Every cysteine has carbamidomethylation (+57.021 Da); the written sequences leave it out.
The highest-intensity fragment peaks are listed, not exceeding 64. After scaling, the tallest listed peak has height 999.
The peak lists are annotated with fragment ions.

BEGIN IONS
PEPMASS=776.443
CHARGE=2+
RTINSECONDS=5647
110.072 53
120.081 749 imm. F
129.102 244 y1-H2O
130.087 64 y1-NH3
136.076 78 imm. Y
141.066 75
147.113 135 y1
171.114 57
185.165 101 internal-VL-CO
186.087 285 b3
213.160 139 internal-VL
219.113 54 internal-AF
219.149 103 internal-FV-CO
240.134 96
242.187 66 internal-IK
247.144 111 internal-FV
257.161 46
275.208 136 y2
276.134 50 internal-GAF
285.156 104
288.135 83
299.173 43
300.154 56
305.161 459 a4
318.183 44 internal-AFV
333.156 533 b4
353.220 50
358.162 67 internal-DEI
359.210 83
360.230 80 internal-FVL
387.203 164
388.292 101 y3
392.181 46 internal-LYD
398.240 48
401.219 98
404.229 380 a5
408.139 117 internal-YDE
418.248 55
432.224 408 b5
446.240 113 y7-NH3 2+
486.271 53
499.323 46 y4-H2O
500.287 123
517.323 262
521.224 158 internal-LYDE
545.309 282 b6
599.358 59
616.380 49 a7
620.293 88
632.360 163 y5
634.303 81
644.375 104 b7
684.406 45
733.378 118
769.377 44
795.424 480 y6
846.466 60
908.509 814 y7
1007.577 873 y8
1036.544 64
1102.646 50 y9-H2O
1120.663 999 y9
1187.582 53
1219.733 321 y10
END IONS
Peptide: GGAFVLVLYDEIKK, probability 50% / GGAFVLVLYDELKK, probability 50%
The I/L forms fit the peaks equally well.
Observed mass: 1550.871 Da

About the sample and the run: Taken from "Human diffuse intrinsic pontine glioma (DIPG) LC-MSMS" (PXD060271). Source species: Homo sapiens. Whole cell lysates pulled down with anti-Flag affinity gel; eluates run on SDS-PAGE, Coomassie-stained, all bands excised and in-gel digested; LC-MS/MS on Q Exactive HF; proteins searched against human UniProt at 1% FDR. Recorded for this sample: material: cells; extract: anti-Flag immunoprecipitation. Peptides were produced with trypsin as the protease. Run on Q Exactive HF, fragmented with HCD.